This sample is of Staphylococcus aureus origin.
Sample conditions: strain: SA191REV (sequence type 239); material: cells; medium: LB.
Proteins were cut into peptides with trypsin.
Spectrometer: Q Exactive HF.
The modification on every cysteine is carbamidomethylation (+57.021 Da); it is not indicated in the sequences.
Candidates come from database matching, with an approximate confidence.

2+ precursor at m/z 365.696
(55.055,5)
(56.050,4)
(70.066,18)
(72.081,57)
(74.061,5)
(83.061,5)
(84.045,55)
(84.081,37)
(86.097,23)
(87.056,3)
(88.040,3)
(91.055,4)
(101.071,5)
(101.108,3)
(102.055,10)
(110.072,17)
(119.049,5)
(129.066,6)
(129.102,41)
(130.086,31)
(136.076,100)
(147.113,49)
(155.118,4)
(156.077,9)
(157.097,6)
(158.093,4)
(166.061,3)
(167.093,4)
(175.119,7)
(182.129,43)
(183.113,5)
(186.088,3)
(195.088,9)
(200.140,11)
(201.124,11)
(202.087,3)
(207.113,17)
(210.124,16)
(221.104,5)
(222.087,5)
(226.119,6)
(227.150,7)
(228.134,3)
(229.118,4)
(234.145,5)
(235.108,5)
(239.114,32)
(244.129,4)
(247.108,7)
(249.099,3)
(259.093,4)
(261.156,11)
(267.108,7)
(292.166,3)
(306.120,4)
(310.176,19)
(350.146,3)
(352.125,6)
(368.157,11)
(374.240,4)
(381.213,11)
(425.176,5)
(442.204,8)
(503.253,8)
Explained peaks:
175.119  y1 +R
503.253  y5
228.134  b2 +NL
158.093  y1-NH3
210.124  b2-H2O
87.056  a1
200.140  a2
84.045  E-H2O immonium
86.097  L/I immonium
102.055  E immonium
Match: NLGEAAR
Reliability: 60%
Alternative assignments: n/a
Observed mass: 729.377 Da